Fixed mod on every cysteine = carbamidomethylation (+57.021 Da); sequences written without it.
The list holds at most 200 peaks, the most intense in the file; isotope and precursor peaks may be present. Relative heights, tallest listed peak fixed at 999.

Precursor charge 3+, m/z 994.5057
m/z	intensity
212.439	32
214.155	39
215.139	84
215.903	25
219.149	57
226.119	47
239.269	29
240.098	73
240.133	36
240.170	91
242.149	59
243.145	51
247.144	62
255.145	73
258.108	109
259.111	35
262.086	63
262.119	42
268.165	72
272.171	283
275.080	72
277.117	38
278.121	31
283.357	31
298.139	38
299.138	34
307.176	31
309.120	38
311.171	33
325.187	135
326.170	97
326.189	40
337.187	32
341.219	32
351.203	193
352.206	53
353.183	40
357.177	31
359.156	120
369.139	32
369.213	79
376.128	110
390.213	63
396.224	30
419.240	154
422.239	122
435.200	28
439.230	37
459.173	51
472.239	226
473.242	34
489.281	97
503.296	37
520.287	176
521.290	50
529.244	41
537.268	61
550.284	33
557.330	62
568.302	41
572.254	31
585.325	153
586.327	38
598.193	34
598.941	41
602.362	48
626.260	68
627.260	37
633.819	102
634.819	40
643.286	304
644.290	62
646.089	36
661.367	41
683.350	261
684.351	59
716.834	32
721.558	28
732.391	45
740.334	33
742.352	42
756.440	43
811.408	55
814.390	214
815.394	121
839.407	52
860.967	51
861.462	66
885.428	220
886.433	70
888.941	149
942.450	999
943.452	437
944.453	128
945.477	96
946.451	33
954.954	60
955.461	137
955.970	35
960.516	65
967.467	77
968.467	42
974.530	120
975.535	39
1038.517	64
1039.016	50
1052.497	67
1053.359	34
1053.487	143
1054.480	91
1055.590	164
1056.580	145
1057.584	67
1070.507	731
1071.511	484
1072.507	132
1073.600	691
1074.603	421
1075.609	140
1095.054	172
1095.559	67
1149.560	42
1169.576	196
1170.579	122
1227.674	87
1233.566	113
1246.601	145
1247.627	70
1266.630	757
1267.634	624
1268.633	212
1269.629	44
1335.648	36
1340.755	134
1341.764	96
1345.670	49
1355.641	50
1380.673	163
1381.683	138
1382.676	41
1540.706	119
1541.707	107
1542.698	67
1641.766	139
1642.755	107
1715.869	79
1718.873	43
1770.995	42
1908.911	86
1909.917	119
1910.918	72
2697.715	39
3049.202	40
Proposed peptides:
  LTEQIFNKVPGITCNPVQGAMYTFPR: 99%
PTMs: only the fixed ones; Calculated mass: 2980.4939 Da; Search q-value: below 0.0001; Stretches of unproven order: L1-T2, E3-Q4, N7-K8, P10-G11, P25-R26
Fragment annotation:
214.155  internal QI-CO
215.139  b2
240.098  internal EQ-H2O
242.149  internal QI
243.145  internal NK
255.145  y2-NH3
258.108  internal EQ
259.111  internal EQ isotope
262.086  internal TC
262.119  internal FN
268.165  internal PGI
272.171  y2
275.080  internal CN
311.171  internal NPV
325.187  internal PVQ
326.170  b3-H2O
326.189  internal PVQ isotope
359.156  internal TEQ
369.213  internal PGIT
376.128  internal TCN
390.213  internal FNK
419.240  y3
439.230  internal NPVQ
472.239  b4
473.242  b4 isotope
489.281  internal FNKV
503.296  internal IFNK
520.287  y4
521.290  y4 isotope
529.244  internal PGITC
557.330  a5
568.302  b5-NH3
585.325  b5
586.327  b5 isotope
633.819  y11++
643.286  internal PGITCN
644.290  internal PGITCN isotope
683.350  y5
684.351  y5 isotope
732.391  b6
814.390  y6
815.394  y6 isotope
885.428  y7
886.433  y7 isotope
942.450  y8
943.452  y8 isotope
944.453  y8 2nd isotope
946.451  y17-NH3++
954.954  y17++
974.530  b8
975.535  b8 isotope
1052.497  y9-H2O
1053.487  y9-NH3
1055.590  b9-H2O
1056.580  b9-NH3
1057.584  b9-NH3 isotope
1070.507  y9
1071.511  y9 isotope
1072.507  y9 2nd isotope
1073.600  b9
1074.603  b9 isotope
1075.609  b9 2nd isotope
1169.576  y10
1170.579  y10 isotope
1227.674  b11
1266.630  y11
1267.634  y11 isotope
1268.633  y11 2nd isotope
1269.629  y11 3rd isotope
1340.755  b12
1341.764  b12 isotope
1380.673  y12
1381.683  y12 isotope
1382.676  y12 2nd isotope
1540.706  y13
1541.707  y13 isotope
1542.698  y13 2nd isotope
1715.869  b15
1908.911  y17
1909.917  y17 isotope
1910.918  y17 2nd isotope

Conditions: The sample derives from Dicentrarchus labrax. Sample details: material: liver; time: 85 days of feeding. Enzyme used for proteolysis: trypsin. Instrument = Q Exactive.